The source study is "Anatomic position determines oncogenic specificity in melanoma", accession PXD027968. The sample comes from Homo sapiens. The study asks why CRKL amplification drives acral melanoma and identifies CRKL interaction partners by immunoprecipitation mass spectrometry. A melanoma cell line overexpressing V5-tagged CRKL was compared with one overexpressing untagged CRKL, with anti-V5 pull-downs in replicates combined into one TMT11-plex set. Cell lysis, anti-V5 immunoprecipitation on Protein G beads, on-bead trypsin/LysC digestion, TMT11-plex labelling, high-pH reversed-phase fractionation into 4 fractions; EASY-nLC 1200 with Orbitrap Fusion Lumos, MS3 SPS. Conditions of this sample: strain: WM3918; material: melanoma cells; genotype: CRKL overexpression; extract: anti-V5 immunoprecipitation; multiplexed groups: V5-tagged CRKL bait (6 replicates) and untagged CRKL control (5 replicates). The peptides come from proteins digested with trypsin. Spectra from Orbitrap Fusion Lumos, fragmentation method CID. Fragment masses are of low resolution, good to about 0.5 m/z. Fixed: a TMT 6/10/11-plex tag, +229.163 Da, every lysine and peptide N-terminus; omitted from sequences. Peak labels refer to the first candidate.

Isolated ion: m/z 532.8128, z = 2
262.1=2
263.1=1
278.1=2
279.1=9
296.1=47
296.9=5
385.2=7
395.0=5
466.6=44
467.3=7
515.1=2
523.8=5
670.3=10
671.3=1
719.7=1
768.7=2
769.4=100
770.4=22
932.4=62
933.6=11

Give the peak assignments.
296.1,y2
395.0,y3
670.3,b4
769.4,b5
932.4,b6
278.1,y2-H2O
279.1,y2-NH3
523.8,precursor-H2O++
671.3,b4 13C
770.4,b5 13C
933.6,b6 13C

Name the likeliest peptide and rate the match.
IIDVVYN
ID confidence: probable
Alternative assignments: none found

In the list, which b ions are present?
b4, b5 and b6.

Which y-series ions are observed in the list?
y2 and y3.

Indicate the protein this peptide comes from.
Small ribosomal subunit protein eS8 (RPS8, P62241), residues 78 to 84.

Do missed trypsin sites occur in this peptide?
Count: 0.